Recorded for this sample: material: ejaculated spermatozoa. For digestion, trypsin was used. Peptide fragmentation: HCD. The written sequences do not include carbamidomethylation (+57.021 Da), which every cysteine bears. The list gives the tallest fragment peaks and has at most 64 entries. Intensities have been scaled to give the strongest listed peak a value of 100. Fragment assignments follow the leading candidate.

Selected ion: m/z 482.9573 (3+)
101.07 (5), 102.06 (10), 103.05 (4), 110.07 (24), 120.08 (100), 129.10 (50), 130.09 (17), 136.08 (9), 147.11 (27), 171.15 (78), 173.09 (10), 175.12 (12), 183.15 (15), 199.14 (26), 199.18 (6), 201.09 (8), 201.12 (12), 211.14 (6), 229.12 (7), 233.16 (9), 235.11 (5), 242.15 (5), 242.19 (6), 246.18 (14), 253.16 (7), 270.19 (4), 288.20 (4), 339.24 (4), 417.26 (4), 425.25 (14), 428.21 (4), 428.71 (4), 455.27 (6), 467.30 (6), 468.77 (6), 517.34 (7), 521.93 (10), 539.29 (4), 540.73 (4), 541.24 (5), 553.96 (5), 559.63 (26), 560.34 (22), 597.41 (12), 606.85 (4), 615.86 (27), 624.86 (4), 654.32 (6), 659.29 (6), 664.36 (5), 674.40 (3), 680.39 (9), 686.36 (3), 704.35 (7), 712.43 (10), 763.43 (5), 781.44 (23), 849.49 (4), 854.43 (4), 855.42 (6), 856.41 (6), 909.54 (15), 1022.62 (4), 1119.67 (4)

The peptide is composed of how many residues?
It contains 13 residues.

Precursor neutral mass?
1445.850 Da. Working: subtract the proton mass 1.00728 from the m/z, then multiply by 3.

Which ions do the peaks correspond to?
{"147.11": "y(1)+ +K", "246.18": "y(2)+ +V", "517.34": "y(5)+ +GTI", "680.39": "y(6)+ +Y", "781.44": "y(7)+ +T", "909.54": "y(8)+ +K", "455.27": "y(8)++", "1022.62": "y(9)+ +L", "1119.67": "y(10)+ +P", "560.34": "y(10)++", "624.86": "y(11)++ +E", "674.40": "y(12)++ +V", "199.14": "b(2)+ +VV", "129.10": "y(1)-H2O+", "130.09": "y(1)-NH3+", "763.43": "y(7)-H2O+", "615.86": "y(11)-H2O++", "171.15": "a(2)+", "339.24": "internal PLK", "102.06": "immonium E", "136.08": "immonium Y"}

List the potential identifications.
VVEPLKTYGTIVK
Reliability: 99%

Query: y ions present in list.
y1, y2, y5, y6, y7, y8, y9, y10, y11 and y12.

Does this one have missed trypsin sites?
1, C-terminal to K6.